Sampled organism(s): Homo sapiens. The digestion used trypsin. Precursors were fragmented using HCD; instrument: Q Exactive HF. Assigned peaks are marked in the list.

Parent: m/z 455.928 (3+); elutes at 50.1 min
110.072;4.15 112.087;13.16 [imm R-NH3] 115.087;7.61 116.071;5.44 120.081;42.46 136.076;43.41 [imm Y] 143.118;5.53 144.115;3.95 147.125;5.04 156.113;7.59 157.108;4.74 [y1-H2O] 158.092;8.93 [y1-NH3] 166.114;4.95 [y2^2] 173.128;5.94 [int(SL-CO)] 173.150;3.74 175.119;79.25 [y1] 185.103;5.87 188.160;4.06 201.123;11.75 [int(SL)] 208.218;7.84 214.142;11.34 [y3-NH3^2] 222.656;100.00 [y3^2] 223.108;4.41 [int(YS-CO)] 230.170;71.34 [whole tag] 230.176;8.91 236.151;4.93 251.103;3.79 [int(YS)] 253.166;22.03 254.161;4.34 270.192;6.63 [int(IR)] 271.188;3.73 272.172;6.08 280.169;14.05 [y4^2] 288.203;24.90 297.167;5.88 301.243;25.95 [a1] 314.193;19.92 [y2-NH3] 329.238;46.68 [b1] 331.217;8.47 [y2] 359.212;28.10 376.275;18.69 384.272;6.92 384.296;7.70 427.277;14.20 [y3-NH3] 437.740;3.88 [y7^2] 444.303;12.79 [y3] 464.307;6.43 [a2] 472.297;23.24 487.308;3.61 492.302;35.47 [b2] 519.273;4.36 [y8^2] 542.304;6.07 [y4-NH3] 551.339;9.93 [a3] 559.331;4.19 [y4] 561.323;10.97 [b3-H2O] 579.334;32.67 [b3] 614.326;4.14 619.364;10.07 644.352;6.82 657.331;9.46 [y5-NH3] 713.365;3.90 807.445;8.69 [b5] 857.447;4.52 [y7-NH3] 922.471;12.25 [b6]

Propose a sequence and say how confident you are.
[TMT6plex]-VYSLDDIRR
P(correct): 99%

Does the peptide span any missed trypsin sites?
1, located after R8.

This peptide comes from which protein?
DNA replication licensing factor MCM6 (MCM6, Q14566), residues 566 to 574.

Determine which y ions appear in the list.
y1, y2, y3, y4, y7 and y8.

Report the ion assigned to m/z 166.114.
That's y2^2 at m/z 166.114, in other words the last 2 residues (RR), charge 2+.